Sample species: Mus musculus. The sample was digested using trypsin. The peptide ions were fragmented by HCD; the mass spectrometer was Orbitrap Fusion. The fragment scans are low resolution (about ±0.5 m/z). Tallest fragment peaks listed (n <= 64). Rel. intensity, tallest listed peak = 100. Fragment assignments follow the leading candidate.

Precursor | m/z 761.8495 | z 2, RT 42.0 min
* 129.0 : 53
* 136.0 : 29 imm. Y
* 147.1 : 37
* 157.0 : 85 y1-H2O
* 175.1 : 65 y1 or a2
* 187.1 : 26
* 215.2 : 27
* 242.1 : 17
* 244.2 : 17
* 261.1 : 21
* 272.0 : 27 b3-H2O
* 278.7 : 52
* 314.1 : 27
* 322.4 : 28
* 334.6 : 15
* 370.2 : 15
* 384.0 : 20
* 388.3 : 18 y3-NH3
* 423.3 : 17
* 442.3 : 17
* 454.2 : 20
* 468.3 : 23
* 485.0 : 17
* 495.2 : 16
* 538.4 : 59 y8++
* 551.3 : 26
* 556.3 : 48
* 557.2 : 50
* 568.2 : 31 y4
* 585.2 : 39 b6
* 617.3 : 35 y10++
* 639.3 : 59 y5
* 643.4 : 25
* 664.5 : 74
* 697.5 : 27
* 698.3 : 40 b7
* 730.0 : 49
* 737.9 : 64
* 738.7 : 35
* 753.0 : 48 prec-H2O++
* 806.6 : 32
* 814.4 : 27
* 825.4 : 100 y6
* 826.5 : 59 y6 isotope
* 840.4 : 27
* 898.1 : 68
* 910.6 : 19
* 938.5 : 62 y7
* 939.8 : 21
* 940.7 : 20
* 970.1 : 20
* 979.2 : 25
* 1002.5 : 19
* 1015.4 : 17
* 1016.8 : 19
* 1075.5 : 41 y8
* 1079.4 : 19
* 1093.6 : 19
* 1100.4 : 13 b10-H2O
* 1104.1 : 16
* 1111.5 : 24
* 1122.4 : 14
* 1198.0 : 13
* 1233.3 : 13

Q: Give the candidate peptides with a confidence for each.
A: DSSTGHLWAYTER
Conf.: 99%